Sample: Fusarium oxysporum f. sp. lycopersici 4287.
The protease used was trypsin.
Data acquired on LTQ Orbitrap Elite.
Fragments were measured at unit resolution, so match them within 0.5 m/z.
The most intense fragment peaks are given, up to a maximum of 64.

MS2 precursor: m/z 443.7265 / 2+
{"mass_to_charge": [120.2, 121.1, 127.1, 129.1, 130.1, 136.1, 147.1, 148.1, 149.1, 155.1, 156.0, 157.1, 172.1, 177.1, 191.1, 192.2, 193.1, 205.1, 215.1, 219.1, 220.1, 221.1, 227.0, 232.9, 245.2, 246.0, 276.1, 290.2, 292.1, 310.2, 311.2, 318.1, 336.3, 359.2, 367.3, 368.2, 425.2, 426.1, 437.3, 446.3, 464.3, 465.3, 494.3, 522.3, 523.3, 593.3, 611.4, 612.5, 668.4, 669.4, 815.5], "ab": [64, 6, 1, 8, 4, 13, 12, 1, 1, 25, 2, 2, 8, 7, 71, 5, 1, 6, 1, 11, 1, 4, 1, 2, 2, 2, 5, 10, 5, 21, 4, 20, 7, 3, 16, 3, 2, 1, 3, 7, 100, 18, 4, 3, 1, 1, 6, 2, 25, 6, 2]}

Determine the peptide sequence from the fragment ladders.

Precursor at m/z 443.7265 and 2+, hence neutral mass 885.438 Da.

y-ion series, C-terminus onward, starting at 19.018 (water plus a proton):
y1 147.1: +128.1 = K/Q
y2 310.2: +163.1 = Y
y3 367.3: +57.1 = G
y4 464.3: +97.0 = P
y5 611.4: +147.1 = F
y6 668.4: +57.0 = G
Spacing between the final y ion and MH+: 218.0 = a gap that could be A + F, or A + M(+15.99), or M + S

b ladder, starting at 1.007 for a proton, read from the N-terminus:
b2 219.1: +218.1 = a gap that could be A + F, or A + M(+15.99), or M + S
b3 276.1: +57.0 = G

Reading, N- to C-terminus: [218.1 Da]GFPGY(K/Q) (unresolved stretches are given as masses).

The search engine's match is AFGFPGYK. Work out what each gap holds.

AF accounts for the 218.1 gap (calc. 218.106).
The peptide's calculated mass is 885.438 Da.

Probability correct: 0.99
Identified fragments: {"120.2": "immonium F", "129.1": "y1-H2O", "136.1": "immonium Y", "147.1": "y1", "191.1": "a2", "219.1": "b2", "276.1": "b3", "292.1": "y2-H2O", "310.2": "y2", "367.3": "y3", "368.2": "y3 iso1", "446.3": "y4-H2O", "464.3": "y4", "465.3": "y4 iso1", "611.4": "y5", "612.5": "y5 iso1", "668.4": "y6", "669.4": "y6 iso1"}